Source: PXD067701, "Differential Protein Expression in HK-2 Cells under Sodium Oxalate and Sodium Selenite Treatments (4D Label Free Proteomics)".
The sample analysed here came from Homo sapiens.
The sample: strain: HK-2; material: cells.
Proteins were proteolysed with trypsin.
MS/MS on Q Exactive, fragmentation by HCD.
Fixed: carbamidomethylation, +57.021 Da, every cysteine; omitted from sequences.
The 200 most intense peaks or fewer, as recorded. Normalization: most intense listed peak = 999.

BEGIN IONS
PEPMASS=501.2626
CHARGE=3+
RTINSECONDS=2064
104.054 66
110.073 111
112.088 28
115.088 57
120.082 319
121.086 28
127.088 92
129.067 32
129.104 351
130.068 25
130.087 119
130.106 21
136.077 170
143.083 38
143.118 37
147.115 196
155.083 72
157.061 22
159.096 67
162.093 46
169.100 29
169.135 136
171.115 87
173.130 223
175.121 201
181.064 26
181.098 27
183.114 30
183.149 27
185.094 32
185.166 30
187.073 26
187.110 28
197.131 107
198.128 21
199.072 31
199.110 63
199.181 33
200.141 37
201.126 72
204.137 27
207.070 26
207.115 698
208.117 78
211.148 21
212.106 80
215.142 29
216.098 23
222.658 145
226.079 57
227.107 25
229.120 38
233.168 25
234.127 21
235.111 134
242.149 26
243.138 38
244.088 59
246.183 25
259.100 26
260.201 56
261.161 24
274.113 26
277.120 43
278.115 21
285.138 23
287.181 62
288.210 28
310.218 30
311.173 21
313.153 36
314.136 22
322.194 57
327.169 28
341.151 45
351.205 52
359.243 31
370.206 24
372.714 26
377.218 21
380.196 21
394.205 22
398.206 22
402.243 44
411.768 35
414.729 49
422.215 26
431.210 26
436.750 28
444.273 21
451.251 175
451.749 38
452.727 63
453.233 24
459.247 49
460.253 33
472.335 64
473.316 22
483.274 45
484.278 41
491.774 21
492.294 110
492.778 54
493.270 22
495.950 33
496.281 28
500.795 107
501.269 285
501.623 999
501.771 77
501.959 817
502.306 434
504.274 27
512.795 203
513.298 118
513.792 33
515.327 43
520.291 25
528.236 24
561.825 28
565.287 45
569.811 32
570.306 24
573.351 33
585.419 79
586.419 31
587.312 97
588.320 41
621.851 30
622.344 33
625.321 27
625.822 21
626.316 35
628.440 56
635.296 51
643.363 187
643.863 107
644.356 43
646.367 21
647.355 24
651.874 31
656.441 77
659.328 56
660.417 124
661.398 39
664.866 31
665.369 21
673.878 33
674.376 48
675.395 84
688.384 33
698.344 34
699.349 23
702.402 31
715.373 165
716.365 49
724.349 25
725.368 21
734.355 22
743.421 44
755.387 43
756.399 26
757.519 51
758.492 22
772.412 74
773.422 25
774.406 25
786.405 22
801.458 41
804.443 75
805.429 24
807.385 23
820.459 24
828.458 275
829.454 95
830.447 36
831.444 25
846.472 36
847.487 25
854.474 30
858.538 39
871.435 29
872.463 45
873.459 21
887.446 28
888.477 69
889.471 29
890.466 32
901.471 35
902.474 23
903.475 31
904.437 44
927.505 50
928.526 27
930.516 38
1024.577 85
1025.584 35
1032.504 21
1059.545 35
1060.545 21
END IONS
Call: SFENPVLQQHFR (confidence 99%)
Mods: none
Elemental formula: C68H100N20O19
Monoisotopic mass: 1500.7474 Da
Mass error: +12.4 ppm
Intensity explained: 23%
Cleavages seen: 9 of 11
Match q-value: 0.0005
Protein: X-ray repair cross-complementing protein 6 (XRCC6, P12956)
Residues: 477-488
Species: Homo sapiens
Neutral mass: 1500.766 Da
Termini: one end was not made by the enzyme
Residues the ladder does not order: S1-F2, P5-V6
Annotation: [(207.115, "a2"), (120.082, "imm. F"), (828.458, "y6"), (512.795, "y8 2+"), (175.121, "y1"), (715.373, "y5"), (235.111, "b2"), (513.298, "y8 2+ M+1"), (110.073, "imm. H"), (587.312, "y4"), (829.454, "y6 M+1"), (1024.577, "y8"), (208.117, "a2 M+1"), (322.194, "y2"), (459.247, "y3"), (414.729, "y6 2+"), (341.151, "ENP internal"), (588.320, "y4 M+1"), (1025.584, "y8 M+1"), (698.344, "y5-NH3"), (569.811, "y9 2+"), (310.218, "PVL internal"), (112.088, "imm. R-NH3"), (121.086, "imm. F M+1"), (504.274, "y8-NH3 2+"), (699.349, "y5-NH3 M+1"), (311.173, "NPV internal")]